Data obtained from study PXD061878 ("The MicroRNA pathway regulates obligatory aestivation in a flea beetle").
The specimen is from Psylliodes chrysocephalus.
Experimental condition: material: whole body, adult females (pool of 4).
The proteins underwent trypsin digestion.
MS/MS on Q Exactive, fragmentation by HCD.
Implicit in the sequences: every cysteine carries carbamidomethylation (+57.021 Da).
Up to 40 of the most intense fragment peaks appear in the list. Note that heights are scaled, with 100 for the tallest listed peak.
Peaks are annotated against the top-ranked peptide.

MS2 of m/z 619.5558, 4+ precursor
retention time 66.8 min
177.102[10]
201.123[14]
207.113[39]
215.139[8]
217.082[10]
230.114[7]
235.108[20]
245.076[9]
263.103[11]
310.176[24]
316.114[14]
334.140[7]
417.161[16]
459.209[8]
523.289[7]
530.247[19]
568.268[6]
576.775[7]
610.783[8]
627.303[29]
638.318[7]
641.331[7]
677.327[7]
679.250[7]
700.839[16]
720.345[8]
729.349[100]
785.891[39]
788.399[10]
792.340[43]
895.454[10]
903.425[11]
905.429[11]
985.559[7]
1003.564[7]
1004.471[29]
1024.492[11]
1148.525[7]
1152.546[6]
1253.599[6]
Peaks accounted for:
310.176 y2
523.289 y4
638.318 y5
895.454 y7
1024.492 y8
1152.546 y9
576.775 y9^2
1253.599 y10
627.303 y10^2
700.839 y11^2
729.349 y12^2
785.891 y13^2
215.139 b2
459.209 b4
530.247 b5
792.340 b7
905.429 b8
568.268 y9-NH3^2
720.345 y12-H2O^2
217.082 internal TD
230.114 internal TQ
235.108 internal FD-CO
245.076 internal DE
263.103 internal FD
316.114 internal DEA
334.140 internal AFD
417.161 internal TDEA
Assignment: ITDEAFDILGFTQEEKDNVYK, 50% / LTDEAFDILGFTQEEKDNVYK, 50%